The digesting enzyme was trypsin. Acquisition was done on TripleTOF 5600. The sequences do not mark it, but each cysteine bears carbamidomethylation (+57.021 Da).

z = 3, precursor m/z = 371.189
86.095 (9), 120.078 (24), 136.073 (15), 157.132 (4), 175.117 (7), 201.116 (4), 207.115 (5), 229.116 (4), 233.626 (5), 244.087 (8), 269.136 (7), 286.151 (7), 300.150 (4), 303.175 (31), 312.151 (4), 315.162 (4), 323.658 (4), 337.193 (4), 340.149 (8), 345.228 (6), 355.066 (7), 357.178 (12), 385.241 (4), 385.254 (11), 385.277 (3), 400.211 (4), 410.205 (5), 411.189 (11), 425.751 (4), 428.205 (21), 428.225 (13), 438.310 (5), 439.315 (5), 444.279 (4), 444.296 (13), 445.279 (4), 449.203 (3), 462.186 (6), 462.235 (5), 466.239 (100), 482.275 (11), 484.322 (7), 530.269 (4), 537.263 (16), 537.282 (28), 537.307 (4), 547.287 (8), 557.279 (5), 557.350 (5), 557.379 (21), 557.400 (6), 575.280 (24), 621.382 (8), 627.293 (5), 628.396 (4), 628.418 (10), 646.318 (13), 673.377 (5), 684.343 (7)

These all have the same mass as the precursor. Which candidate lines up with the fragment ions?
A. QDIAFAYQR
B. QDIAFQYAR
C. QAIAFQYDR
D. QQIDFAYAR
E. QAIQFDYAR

A, QDIAFAYQR. Matched b and y ions stand at 9 for A, 5 for B, 1 for C, 2 for D and 1 for E.

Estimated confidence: confident
Fragment matches:
* 466.239 = y3
* 303.175 = y2
* 537.282 = y4
* 120.078 = imm F
* 575.280 = b5
* 136.073 = imm Y
* 646.318 = b6
* 357.178 = b3
* 411.189 = b4-17
* 86.095 = imm L/I
* 340.149 = b3-17
* 547.287 = a5
* 286.151 = y2-17
* 684.343 = y5
* 175.117 = y1
* 557.279 = b5-18
* 410.205 = b4-18
* 233.626 = y3^2
* 229.116 = internal DI